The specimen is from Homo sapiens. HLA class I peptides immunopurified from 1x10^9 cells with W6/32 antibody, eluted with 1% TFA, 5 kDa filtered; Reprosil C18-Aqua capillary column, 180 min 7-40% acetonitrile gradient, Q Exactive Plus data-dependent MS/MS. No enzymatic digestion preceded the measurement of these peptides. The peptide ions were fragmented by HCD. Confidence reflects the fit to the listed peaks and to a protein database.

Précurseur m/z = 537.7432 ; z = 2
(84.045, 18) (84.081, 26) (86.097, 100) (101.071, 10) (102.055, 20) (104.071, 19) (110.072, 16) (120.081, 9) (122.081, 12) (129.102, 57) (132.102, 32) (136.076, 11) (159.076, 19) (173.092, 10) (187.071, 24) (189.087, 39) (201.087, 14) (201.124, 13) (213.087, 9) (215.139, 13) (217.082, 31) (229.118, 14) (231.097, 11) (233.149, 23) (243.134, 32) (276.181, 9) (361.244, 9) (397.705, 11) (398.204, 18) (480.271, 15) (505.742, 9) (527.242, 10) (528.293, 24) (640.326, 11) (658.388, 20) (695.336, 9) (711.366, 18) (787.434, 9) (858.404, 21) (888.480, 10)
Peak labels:
132.102  y1
398.204  y3
527.242  y4
640.326  y5
711.366  y6
858.404  y7
217.082  b2
243.134  y2-18
189.087  a2
505.742  precursor-64^2
84.045  immonium E-18
86.097  immonium L/I
102.055  immonium E
110.072  immonium H
Best match: SEM[+15.9949]ALEHEL
How sure: 99%
Formula: C44H71N11O18S
Share of listed intensity explained: 48%
Source protein: Dedicator of cytokinesis protein 8 (DOCK8, Q8NF50)
Location: 765-773
Organism: Homo sapiens
Precursor neutral mass: 1073.472 Da
Order taken from the database: S1-E2, H7-E8